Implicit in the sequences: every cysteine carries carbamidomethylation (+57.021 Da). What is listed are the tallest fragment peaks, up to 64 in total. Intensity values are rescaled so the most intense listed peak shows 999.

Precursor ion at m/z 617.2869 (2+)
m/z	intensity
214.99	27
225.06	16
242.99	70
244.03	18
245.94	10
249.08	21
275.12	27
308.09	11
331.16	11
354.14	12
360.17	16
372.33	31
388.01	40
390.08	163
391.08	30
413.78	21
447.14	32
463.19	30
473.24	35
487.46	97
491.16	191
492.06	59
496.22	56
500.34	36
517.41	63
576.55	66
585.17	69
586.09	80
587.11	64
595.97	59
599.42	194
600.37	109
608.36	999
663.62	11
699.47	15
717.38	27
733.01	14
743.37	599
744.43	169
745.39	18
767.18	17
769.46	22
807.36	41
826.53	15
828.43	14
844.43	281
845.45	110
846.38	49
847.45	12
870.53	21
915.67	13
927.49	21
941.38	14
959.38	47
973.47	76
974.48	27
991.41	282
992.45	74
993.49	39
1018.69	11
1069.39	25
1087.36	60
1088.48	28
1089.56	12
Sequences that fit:
- (+26)-SEM(ox)TPEELQK (85%)
PTMs: an acetaldehyde adduct on the N-terminus and oxidation on M3; Precursor error: -0.2 ppm; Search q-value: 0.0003; Source protein: Small nuclear ribonucleoprotein Sm D2 (SNRPD2, P62316); Protein positions: 9-18; Taxon: Homo sapiens; Order not shown by the fragments: S1-E2, P5-E6, E7-L8
What each peak is: precursor-H2O++ at 608.36; y6+ at 743.37; y8+ at 991.41; y7+ at 844.43; b4+ at 491.16; y6+ iso1 at 744.43; b3+ at 390.08; y7+ iso1 at 845.45; y8-H2O++ at 487.46; y8-H2O+ at 973.47; y8+ iso1 at 992.45; b2+ at 242.99; y4+ at 517.41; b9+ at 1087.36; b4+ iso1 at 492.06; y8++ at 496.22; b8+ at 959.38; y4-NH3+ at 500.34; b4-H2O+ at 473.24; y6++ at 372.33; a4+ at 463.19; b3+ iso1 at 391.08; b9+ iso1 at 1088.48; a2+ at 214.99; b6+ at 717.38; y2+ at 275.12; b9-H2O+ at 1069.39; b2-H2O+ at 225.06; b8-H2O+ at 941.38

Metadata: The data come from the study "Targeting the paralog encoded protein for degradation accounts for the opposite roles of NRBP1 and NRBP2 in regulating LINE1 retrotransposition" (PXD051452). Species sampled: Homo sapiens. Sample details: strain: MCF-7; material: cells; extract: immunoprecipitate, in-gel trypsin digest. The sample was digested using trypsin. Fragment masses are of low resolution, good to about 0.5 m/z.